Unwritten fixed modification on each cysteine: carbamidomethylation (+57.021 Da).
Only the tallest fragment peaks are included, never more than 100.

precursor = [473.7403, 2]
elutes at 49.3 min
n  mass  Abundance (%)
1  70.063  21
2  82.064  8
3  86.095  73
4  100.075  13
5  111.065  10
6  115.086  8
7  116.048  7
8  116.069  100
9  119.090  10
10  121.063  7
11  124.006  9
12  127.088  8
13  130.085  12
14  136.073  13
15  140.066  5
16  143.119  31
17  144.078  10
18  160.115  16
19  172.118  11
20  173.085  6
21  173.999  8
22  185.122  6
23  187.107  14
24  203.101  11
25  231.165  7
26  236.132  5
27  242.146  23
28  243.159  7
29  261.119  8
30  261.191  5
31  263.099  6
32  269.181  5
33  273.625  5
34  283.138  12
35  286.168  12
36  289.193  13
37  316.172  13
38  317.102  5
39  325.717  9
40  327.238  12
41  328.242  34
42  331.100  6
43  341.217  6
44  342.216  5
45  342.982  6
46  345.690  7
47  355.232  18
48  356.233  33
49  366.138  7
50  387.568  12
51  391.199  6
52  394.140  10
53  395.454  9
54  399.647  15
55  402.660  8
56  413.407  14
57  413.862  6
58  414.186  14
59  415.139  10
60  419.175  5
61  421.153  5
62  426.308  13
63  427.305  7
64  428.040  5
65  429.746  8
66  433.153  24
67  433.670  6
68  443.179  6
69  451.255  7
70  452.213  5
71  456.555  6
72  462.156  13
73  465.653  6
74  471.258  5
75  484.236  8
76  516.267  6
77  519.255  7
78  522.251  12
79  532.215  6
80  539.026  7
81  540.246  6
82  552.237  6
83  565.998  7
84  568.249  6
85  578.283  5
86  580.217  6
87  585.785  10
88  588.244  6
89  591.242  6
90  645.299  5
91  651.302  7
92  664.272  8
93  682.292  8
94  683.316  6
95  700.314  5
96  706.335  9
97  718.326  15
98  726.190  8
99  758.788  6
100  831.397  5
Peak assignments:
m/z 116.069: y1
m/z 187.107: b2
m/z 516.267: b5
m/z 718.326: b7
m/z 831.397: b8
m/z 700.314: b7-H2O
m/z 433.153: internal TESD
m/z 70.063: immonium P
m/z 86.095: immonium L/I
First choice: SVVTESDIP
Probability correct: 95%
Molecular formula: C40H67N9O17; Intensity explained: 24%; Bonds covered: 4 of 8; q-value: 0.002; Source protein: Universal stress protein (uspA, I3R6W5); Observed mass: 945.466 Da; Cleavage: one end was not made by the enzyme; Order not fixed by the main ion series: S1-V2, V3-E5, S6-D7

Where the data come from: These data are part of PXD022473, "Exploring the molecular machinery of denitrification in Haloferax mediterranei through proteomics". Species sampled: Haloferax mediterranei ATCC 33500. The sample: strain: R-4 (ATCC 33500); material: membrane fraction (detergent micelles); genotype: wild type; treatment: anaerobic with 50 mM nitrate (denitrifying); time: 6 days anaerobic incubation; medium: 20% salt water with 0.5% yeast extract; extract: Triton X-100 solubilised membrane proteins; method: reversed-phase peptide LC, positive ESI QTOF, Auto MS/MS. The enzyme used for digestion was trypsin. These are CID spectra.